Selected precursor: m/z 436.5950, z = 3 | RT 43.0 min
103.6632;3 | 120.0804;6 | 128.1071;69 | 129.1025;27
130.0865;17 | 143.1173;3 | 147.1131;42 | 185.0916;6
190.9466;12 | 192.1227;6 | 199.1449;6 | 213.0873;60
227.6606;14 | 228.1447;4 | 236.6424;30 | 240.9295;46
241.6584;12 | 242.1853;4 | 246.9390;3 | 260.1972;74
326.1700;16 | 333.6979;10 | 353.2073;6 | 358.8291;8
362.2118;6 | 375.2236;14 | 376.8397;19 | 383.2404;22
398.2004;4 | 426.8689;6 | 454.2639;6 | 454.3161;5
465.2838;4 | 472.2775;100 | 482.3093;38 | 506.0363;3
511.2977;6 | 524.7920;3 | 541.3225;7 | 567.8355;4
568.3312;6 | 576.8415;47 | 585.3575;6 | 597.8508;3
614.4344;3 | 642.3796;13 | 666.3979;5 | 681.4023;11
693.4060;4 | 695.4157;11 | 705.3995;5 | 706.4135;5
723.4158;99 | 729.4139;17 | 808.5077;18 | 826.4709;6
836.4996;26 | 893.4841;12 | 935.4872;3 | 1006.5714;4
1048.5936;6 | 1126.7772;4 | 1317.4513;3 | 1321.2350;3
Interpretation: [+42.0106]-LARVPSGLPDLK
Confidence: 99%
Runners-up: n/a
Mods: acetylation on the N-terminus | Precursor error: +1.7 ppm | Intensity explained: 82% | Bonds covered: 11 of 11 | Protein's organism: Homo sapiens | Precursor neutral mass: 1306.763 Da
Fragment annotation: 128.11: a1+, 129.10: y1-H2O+, 130.09: y1-NH3+, 147.11: y1+, 185.09: internal PS, 192.12: b3++, 199.14: a2+, 213.09: internal PD, 228.14: internal AR, 236.64: y4++, 241.66: b4++, 242.19: y2-H2O+, 260.20: y2+, 326.17: internal LPD, 333.70: b6++, 353.21: b7-H2O++, 362.21: b7++, 375.22: y3+, 383.24: b3+, 454.26: y4-H2O+, 454.32: a4+, 465.28: b4-NH3+, 472.28: y4+, 482.31: b4+, 524.79: b10++, 541.32: y10++, 567.84: y11-H2O++, 568.33: y5-NH3+, 576.84: y11++, 585.36: y5+, 642.38: y6+, 666.40: b6+, 695.42: a7+, 705.40: b7-H2O+, 723.42: b7+, 729.41: y7+, 808.51: a8+, 826.47: y8+, 836.50: b8+

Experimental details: Derived from Homo sapiens. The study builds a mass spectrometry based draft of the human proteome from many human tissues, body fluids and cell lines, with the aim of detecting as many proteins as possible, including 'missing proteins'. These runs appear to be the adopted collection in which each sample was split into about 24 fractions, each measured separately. Digestion of the proteins employed trypsin. The peptide ions were fragmented by HCD.